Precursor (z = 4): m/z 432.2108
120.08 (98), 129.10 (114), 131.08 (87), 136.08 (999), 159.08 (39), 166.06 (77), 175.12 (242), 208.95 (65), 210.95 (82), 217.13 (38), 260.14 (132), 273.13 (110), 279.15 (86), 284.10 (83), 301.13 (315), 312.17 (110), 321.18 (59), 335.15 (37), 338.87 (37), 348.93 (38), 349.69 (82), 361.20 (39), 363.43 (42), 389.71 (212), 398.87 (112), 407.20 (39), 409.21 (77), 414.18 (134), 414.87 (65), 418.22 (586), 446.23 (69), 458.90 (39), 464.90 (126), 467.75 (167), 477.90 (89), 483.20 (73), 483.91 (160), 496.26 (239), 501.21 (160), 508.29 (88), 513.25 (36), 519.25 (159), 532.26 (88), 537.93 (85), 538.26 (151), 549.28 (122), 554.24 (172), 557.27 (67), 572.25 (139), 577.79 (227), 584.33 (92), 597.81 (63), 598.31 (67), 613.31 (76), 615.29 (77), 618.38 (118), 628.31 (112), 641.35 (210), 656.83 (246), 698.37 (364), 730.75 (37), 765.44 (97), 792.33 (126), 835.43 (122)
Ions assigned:
  175.12 y1
  312.17 y2
  641.35 y4
  321.18 y4²⁺
  698.37 y5
  349.69 y5²⁺
  835.43 y6
  418.22 y6²⁺
  279.15 y6³⁺
  467.75 y7²⁺
  496.26 y8²⁺
  577.79 y9²⁺
  613.31 y10²⁺
  409.21 y10³⁺
  656.83 y11²⁺
  483.91 y12³⁺
  538.26 y13³⁺
  414.18 b3
  501.21 b4
  572.25 b5
  792.33 b7
  483.20 b4-H2O
  554.24 b5-H2O
  131.08 internal SA-CO
  159.08 internal SA
  273.13 internal YH-CO
  301.13 internal YH
  136.08 immonium Y
Candidates, best first:
1. [Acetyl]-AYHSAYGVHGSK[GG]HR (firm)
Chemical formula: C75H108N26O22 | Calculated mass: 1724.8131 Da | Precursor error: +0.5 ppm | Intensity explained: 65% | Cleavages seen: 12 of 13 | Source protein: Protein YIF1A (Yif1a, Q91XB7) | Protein's organism: Mus musculus

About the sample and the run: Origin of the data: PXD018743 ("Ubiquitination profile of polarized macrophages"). Taxon: Mus musculus. Experimental condition: material: macrophages; treatment: vehicle (PBS); extract: K-ε-GG ubiquitin remnant peptide enrichment. Protease used: trypsin. These are HCD spectra acquired on Q Exactive.